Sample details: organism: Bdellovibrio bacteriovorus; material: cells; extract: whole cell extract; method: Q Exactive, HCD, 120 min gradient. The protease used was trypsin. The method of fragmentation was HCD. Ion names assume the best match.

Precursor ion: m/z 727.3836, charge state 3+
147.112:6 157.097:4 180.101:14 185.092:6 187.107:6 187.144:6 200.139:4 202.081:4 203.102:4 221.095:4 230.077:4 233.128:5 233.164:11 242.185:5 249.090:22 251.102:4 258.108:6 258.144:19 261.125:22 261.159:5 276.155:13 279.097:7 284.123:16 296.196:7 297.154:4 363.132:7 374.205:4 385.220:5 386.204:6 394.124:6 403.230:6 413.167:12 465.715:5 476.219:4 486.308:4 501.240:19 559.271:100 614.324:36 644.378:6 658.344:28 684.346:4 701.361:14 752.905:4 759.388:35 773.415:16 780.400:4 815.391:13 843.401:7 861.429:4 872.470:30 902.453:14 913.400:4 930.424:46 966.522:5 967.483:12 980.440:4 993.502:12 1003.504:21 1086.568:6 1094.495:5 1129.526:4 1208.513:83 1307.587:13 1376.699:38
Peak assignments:
- y1 +K, 147.112
- y3 +QQ, 403.230
- y5 +QI, 644.378
- y6 +E, 773.415
- y7 +E, 902.453
- y8 +T, 1003.504
- y11 +PYL, 1376.699
- y12++ +K, 752.905
- y16++, 966.522
- b2 +M[+15.9949]T, 249.090
- b3 +N, 363.132
- b4 +L, 476.219
- y2-NH3, 258.144
- y3-H2O, 385.220
- y3-NH3, 386.204
- b2-CH4SO, 185.092
- a2, 221.095
- int PYL, 374.205
Call: M[+15.9949]TNLSLKPYLTEEQIQQK, probability 0.50; alternatively M[+15.9949]TNLSLKPYITEEQIQQK, probability 0.50
The I/L forms fit the peaks equally well.
Precursor neutral mass: 2179.129 Da
Likely interfering peptide: RNTELSNDYDVLTVPADEK (3+), giving y2 276.155, b4 501.240, y5 559.271, b5 614.324, b6 701.361, y7 759.388, y8 872.470, b8 930.424, y10 1086.568, b10 1208.513, b11 1307.587